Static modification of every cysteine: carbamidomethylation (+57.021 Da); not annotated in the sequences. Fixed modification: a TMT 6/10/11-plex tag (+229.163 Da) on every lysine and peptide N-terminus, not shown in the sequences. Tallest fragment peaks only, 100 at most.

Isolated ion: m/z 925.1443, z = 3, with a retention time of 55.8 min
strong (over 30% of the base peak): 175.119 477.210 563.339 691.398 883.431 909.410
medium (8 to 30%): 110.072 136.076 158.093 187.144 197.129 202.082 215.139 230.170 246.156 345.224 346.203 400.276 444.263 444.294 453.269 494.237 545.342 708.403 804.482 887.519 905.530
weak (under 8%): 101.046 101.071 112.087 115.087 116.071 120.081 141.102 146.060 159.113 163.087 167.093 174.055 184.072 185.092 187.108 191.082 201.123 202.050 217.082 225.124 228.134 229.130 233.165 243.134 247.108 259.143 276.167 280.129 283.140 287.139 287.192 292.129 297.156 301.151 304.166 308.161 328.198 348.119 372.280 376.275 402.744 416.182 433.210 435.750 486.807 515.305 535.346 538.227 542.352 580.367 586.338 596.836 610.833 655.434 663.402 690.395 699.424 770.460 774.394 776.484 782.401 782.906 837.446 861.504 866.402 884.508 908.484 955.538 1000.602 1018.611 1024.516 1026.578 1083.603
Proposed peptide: GLYQLTINSVTTDDDAEYTVVAR 99%
Theoretical neutral mass: 2772.4021 Da
Mass error: +3.2 ppm
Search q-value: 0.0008
Protein: Titin (Ttn, A2ASS6)
Observed mass: 2772.411 Da
Order not fixed by the main ion series: N8-D15
Annotated peaks:
101.071 imm Q
112.087 imm R-NH3
136.076 imm Y
158.093 y1-NH3
175.119 y1
229.130 y2-NH3
230.170 cleaved tag
246.156 y2
283.140 internal NSV-H2O
287.192 b1
301.151 internal NSV
328.198 y3-NH3
345.224 y3
372.280 a2
400.276 b2
444.294 y4
535.346 a3
545.342 y5
563.339 b3
663.402 a4
690.395 y6-H2O
691.398 b4
708.403 y6
776.484 a5
804.482 b5
837.446 y7
887.519 b6-H2O
905.530 b6
908.484 y8
1000.602 b7-H2O
1018.611 b7

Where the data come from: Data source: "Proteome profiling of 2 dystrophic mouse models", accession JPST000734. Sample species: Mus musculus. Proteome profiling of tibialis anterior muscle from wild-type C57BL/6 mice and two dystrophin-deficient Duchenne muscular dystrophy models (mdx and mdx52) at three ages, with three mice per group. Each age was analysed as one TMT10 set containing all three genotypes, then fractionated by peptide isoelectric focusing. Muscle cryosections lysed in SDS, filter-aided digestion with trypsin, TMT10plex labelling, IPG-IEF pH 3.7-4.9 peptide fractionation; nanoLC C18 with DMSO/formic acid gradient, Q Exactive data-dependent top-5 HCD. The sample: strain: C57BL/6 background; material: tibialis anterior muscle; health: mixed: healthy and Duchenne muscular dystrophy models; time: 80 weeks of age; multiplexed genotypes: wild type, mdx, mdx52 (3 mice each); fraction: IEF fraction 10. The digesting enzyme was trypsin. Peptides were fragmented with HCD and the spectra were recorded on Q Exactive.